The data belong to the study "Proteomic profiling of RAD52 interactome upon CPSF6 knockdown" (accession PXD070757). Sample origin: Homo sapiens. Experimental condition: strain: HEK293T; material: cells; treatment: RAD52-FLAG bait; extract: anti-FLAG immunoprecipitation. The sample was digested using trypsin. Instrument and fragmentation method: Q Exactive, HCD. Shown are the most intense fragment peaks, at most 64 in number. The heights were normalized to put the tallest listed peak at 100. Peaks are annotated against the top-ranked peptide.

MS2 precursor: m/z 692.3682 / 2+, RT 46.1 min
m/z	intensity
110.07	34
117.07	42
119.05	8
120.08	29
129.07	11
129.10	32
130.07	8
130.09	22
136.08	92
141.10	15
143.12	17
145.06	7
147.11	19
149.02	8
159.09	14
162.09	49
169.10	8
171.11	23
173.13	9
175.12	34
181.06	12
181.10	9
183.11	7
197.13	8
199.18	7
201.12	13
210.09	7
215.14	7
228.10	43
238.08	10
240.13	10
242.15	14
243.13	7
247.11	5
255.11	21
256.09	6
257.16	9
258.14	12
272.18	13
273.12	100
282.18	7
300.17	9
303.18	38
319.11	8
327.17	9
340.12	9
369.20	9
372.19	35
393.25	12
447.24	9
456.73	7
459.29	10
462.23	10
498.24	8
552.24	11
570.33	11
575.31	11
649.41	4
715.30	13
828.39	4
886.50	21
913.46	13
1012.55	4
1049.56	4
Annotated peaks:
ion	m/z
y1 +K	147.11
y4 +YFI	570.33
y9	1012.55
b1 +[+57.0215]-S	145.06
b2 +Q	273.12
b3 +V	372.19
y1-H2O	129.10
y1-NH3	130.09
b2-H2O	255.11
b2-NH3	256.09
a1	117.07
imm F	120.08
imm Y	136.08
Assignment: [+57.0215]-SQVVAGTNYFIK
Match confidence: 0.85
PTMs: carbamidomethylation on the N-terminus
Precursor error: +1.8 ppm
Explained intensity: 39%
Species: Homo sapiens
Measured neutral mass: 1382.722 Da
Residues the ladder does not order: V4-N8, Y9-I11